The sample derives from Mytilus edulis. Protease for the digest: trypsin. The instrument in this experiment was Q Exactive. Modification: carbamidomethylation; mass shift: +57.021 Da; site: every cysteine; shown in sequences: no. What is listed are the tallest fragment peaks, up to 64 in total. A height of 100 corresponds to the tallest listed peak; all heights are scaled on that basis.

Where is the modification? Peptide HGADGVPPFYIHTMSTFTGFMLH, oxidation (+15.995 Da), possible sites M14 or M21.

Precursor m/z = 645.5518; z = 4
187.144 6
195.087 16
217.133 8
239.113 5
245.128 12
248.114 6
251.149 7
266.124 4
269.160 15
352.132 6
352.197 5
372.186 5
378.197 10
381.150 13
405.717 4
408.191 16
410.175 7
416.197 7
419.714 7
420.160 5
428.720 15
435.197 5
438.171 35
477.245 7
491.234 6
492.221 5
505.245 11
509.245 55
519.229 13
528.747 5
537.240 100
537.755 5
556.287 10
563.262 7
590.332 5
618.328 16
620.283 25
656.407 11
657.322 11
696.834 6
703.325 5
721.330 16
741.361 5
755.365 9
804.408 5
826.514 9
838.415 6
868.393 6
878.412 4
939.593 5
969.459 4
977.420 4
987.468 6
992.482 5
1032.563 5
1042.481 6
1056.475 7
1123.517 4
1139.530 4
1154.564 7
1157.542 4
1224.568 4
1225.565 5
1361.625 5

Ion evidence (y5 at 620.283, y6 at 721.330 and y9 at 1056.475) fits M21, not M14. The residue carrying it is M21: HGADGVPPFYIHTMSTFTGFM[+15.9949]LH.

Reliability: secure
Fragment annotation: b2 195.087, internal PF-CO 217.133, internal HT 239.113, internal PF 245.128, b3-H2O 248.114, y2-H2O 251.149, b3 266.124, y2 269.160, internal GFM[+15.9949] 352.132, y3-CH4SO 352.197, b4 381.150, internal PFY 408.191, a5 410.175, y3 416.197, b5-H2O 420.160, b5 438.171, internal PPFY 505.245, a6 509.245, b6-H2O 519.229, y9++ 528.747, b6 537.240, y5-CH4SO 556.287, y4 563.262, internal PPFYI 618.328, y5 620.283, b13++ 696.834, y6-H2O 703.325, y6 721.330, y7 868.393, b9 878.412, y8 969.459, y9-CH4SO 992.482, y9 1056.475, y10-CH4SO 1123.517, b11 1154.564, y20++ 1157.542, y11-CH4SO 1224.568, y11-CH4SO isotope 1225.565, y12-CH4SO 1361.625